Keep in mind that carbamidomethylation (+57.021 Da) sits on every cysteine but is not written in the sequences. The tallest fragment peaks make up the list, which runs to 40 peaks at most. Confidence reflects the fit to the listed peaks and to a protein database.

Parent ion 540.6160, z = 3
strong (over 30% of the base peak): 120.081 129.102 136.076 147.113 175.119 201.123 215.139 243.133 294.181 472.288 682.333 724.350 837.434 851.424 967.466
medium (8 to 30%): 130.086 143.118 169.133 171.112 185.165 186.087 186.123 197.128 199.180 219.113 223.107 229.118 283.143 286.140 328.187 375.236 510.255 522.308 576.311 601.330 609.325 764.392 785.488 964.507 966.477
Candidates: {"GQEDLILSYEPVTR": "99%"}
Modifications: none
Molecular formula: C71H114N18O25
Share of listed intensity explained: 28%
Bond coverage: 8 of 13
Species: Mus musculus
Stretches of unproven order: G1-Q2, E3-I6, V12-T13
Peak assignments: 136.076 [Y immonium], 175.119 [y1], 186.087 [b2], 375.236 [y3], 472.288 [y4], 601.330 [y5], 764.392 [y6], 851.424 [y7], 964.507 [y8]

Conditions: This one is from Mus musculus. The sample: genotype: wild type. Cleaved with trypsin. The spectra come from Q Exactive Plus, and fragmentation was by HCD.